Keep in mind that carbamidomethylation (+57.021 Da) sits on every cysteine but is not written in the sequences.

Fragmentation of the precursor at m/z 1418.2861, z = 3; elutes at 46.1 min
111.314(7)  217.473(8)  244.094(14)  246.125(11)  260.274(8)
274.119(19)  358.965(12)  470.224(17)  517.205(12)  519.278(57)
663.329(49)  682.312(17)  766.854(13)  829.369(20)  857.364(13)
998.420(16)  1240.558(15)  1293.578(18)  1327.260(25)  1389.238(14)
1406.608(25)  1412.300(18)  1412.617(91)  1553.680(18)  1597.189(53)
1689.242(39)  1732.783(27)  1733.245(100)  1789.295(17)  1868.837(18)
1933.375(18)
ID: SWNEGTLSGQSSESGIEEELHHESGQYQMEQN[Deamidated]GSPTSSK
Match probability: 25%
Also possible: SWNEGTLSGQSSESGIEEELHHESGQYQMEQNGSPTSSK with an M+1 precursor (confidence 25%); SWNEGTLSGQSSESGIEEELHHESGQ[Deamidated]YQMEQNGSPTSSK (confidence 5%); another sequence or form (confidence 45%)
Assignments under the best match:
111.314(7)[n/a]  217.473(8)[n/a]  244.094(14)[internal NE]  246.125(11)[a(2)]  260.274(8)[n/a]
274.119(19)[b(2)]  358.965(12)[n/a]  470.224(17)[n/a]  517.205(12)[b(4)]  519.278(57)[y(5)]
663.329(49)[y(7)]  682.312(17)[n/a]  766.854(13)[n/a]  829.369(20)[n/a]  857.364(13)[b(8)-H2O]
998.420(16)[y(18)²⁺]  1240.558(15)[n/a]  1293.578(18)[n/a]  1327.260(25)[n/a]  1389.238(14)[n/a]
1406.608(25)[n/a]  1412.300(18)[parent-H2O³⁺]  1412.617(91)[parent-NH3³⁺]  1553.680(18)[y(28)²⁺]  1597.189(53)[y(29)²⁺]
1689.242(39)[n/a]  1732.783(27)[n/a]  1733.245(100)[y(32)²⁺]  1789.295(17)[n/a]  1868.837(18)[y(35)²⁺]
1933.375(18)[n/a]

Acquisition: Organism(s): Homo sapiens. Proteins were proteolysed with trypsin. Tandem mass spectra were obtained by HCD.